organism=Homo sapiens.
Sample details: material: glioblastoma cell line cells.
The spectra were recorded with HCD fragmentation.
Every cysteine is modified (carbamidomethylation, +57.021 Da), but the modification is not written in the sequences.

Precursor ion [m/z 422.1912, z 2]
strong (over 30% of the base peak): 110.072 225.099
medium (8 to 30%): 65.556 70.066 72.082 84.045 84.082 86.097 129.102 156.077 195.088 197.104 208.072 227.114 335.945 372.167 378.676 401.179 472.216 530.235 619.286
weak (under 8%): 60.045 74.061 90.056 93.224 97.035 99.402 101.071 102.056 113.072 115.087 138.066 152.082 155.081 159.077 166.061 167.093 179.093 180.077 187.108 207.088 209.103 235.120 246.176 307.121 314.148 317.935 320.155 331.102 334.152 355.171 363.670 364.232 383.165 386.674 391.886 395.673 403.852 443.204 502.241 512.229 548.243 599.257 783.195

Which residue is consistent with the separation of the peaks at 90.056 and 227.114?
The spacing comes out at 137.058. That corresponds to histidine (H), residue mass 137.059.

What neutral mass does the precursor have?
842.368 Da [(m/z − 1.00728) × 2].

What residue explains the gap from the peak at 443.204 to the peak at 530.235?
It works out to 87.031, which fits serine (S) (residue mass 87.032).

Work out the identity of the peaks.
90.056  y1 +A
227.114  y2 +H
314.148  y3 +S
401.179  y4 +S
472.216  y5 +A
619.286  y6 +F
378.676  y7++ +H
225.099  b2 +SH
372.167  b3 +F
443.204  b4 +A
530.235  b5 +S
209.103  y2-H2O
383.165  y4-H2O
207.088  b2-H2O
512.229  b5-H2O
599.257  b6-H2O
60.045  a1
197.104  a2
502.241  a5
159.077  int. AS
110.072  immonium H

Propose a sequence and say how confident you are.
- SHFASSHA: 99%

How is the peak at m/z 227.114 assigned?
Peak at m/z 227.114, assigned y2: the last 2 residues (HA), charge 1+.